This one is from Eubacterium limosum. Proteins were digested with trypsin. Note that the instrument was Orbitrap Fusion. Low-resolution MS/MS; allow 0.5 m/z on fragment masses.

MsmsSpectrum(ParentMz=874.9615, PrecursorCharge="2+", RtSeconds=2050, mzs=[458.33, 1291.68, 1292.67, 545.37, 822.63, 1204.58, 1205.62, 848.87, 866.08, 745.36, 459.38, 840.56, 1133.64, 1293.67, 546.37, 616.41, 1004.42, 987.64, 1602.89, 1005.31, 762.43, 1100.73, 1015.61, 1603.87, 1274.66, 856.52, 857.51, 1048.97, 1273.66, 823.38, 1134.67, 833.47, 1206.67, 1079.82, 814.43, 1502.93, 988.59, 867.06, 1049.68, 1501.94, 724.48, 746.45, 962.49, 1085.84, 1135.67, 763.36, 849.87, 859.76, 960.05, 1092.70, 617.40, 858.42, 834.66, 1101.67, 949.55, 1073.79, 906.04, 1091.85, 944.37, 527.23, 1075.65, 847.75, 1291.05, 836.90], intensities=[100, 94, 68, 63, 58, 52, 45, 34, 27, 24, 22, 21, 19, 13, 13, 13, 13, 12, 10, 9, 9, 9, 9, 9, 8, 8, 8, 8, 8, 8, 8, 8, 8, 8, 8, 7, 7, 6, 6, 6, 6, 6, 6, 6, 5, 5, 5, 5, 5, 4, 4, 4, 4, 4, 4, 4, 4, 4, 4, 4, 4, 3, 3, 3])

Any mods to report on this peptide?
Nope.

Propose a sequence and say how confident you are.
FIQEMLLEEASPITK [0.99]

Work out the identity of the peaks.
458.33 = y4; 545.37 = y5; 616.41 = y6; 987.64 = y9; 1100.73 = y10; 762.43 = b6; 1004.42 = b8; 1133.64 = b9; 1204.58 = b10; 1291.68 = b11; 1501.94 = b13; 1602.89 = b14; 856.52 = y8-H2O; 1273.66 = b11-H2O; 1274.66 = b11-NH3; 745.36 = b6-NH3 or y7; 866.08 = precursor-H2O(2+); 459.38 = y4 iso1; 546.37 = y5 iso1; 617.40 = y6 iso1; 763.36 = b6 iso1; 988.59 = y9 iso1; 1005.31 = b8 iso1; 1101.67 = y10 iso1; 1134.67 = b9 iso1; 1205.62 = b10 iso1; 1292.67 = b11 iso1; 1603.87 = b14 iso1

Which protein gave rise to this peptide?
DNA repair exonuclease (PTZ04_11285, A0ABT5UPH1), residues 332 to 346; number of other genes with the same peptide: 1.

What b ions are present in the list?
b6, b8, b9, b10, b11, b13 and b14.